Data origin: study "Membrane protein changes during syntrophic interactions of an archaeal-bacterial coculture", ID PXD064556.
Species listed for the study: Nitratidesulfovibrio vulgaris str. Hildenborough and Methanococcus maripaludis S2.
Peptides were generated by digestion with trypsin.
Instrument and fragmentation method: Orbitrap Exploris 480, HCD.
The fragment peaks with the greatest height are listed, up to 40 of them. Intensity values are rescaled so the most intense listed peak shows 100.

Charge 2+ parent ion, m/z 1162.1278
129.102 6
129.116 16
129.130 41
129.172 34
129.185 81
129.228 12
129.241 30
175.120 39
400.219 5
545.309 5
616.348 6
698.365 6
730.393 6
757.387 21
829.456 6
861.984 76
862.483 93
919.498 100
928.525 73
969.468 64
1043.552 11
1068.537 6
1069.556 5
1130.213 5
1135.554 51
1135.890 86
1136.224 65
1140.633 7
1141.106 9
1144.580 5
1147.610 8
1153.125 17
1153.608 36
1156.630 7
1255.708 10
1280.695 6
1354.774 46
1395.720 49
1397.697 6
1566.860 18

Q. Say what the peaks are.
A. [(175.120, "y1 +R"), (545.309, "y5"), (616.348, "y6 +A"), (730.393, "y7 +N"), (829.456, "y8 +V"), (928.525, "y9 +V"), (1043.552, "y10 +D"), (1156.630, "y11 +I"), (1255.708, "y12 +V"), (1354.774, "y13 +V"), (1566.860, "y15 +PD"), (861.984, "y16^2+ +R"), (919.498, "y17^2+ +D"), (757.387, "b7"), (969.468, "b9 +PD"), (1068.537, "b10 +V"), (1280.695, "b12 +VI"), (1395.720, "b13 +D"), (698.365, "b13^2+"), (400.219, "y3-17"), (1153.125, "precursor-18^2+"), (1153.608, "precursor-17^2+"), (129.116, "imm R"), (862.483, "y16^2+ iso1")]

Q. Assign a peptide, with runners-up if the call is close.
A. SVLADDRPDVVIDVVNAGALER
Confidence: very strong, 99%
Alternatives: none close

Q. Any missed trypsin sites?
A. No.